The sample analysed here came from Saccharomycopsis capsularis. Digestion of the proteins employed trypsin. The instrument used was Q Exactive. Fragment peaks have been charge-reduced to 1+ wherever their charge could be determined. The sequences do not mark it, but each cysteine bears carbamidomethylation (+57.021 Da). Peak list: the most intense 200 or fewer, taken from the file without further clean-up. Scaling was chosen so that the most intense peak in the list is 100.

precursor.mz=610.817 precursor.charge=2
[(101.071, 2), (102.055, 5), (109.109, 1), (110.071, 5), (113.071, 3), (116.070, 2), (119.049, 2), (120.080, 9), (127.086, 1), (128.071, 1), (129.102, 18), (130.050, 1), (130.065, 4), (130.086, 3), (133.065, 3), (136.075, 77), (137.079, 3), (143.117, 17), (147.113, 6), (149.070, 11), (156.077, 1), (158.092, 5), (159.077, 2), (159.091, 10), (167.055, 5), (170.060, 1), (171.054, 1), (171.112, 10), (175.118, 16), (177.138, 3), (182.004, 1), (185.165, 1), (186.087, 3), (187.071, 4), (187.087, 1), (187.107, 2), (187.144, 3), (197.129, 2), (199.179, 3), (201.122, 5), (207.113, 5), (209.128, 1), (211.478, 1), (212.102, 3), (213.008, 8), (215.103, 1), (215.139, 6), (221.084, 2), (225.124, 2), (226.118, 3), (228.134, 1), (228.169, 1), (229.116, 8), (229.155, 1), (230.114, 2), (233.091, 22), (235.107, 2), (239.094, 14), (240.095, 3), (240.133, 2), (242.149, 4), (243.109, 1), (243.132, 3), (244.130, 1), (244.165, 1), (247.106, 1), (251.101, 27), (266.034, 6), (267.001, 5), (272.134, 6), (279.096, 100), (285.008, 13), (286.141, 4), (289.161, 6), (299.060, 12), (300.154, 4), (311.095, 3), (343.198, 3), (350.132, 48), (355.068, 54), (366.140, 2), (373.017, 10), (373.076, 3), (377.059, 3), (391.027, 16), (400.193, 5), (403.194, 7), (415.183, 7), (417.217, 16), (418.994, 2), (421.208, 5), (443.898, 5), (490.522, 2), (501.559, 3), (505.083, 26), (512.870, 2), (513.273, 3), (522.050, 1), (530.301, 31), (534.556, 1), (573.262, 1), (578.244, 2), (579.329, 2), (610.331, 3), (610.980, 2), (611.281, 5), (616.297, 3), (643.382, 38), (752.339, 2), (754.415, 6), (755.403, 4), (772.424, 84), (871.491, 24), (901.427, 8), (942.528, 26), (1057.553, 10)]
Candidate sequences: {"YN[+0.9840]AVEILQNR": "secure, 99%"}
Elemental formula: C53H85N15O18; Calculated monoisotopic mass: 1219.6197 Da; Intensity explained: 60%; Backbone bonds with an ion: 9 of 9; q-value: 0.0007
Fragment matches: 101.071 imm Q, 102.055 imm E, 136.075 imm Y, 137.079 imm Y isotope, 143.117 int AV-CO, 158.092 y1-NH3, 159.077 int N[+0.9840]A-CO, 171.112 int AV, 175.118 y1, 187.071 int N[+0.9840]A, 201.122 int VE-CO, 215.139 int EI-CO, 225.124 int EI-H2O, 229.116 int VE, 242.149 int LQ, 243.132 int EI, 251.101 a2, 272.134 y2-NH3, 279.096 b2, 289.161 y2, 300.154 int AVE, 350.132 b3, 400.193 y3-NH3, 417.217 y3, 513.273 y4-NH3, 530.301 y4, 578.244 b5, 643.382 y5, 754.415 y6-H2O, 755.403 y6-NH3, 772.424 y6, 871.491 y7, 942.528 y8, 1057.553 y9